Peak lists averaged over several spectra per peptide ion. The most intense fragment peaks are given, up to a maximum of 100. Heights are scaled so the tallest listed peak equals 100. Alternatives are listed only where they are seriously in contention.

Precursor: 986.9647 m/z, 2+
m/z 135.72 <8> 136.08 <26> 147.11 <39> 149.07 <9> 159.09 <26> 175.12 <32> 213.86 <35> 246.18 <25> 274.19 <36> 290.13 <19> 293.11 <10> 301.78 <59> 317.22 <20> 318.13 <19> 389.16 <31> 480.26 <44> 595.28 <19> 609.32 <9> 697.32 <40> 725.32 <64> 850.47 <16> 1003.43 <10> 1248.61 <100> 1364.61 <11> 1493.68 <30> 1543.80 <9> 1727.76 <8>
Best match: WMAAAGHPGEDAGLYEAVK
Confidence: 0.90
Share of listed intensity explained: 62%
Protein's organism: Escherichia coli
Matched peaks: {"y1": 147.11, "y2": 246.18, "y3": 317.22, "y5": 609.32, "y8": 850.47, "y12": 1248.61, "b2": 318.13, "b3": 389.16, "b7": 725.32, "b14": 1364.61, "b17": 1727.76, "a2": 290.13, "a7": 697.32, "YE internal": 293.11, "Imm-Y": 136.08, "Imm-W": 159.09}

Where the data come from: Species: Escherichia coli. The method of fragmentation was HCD.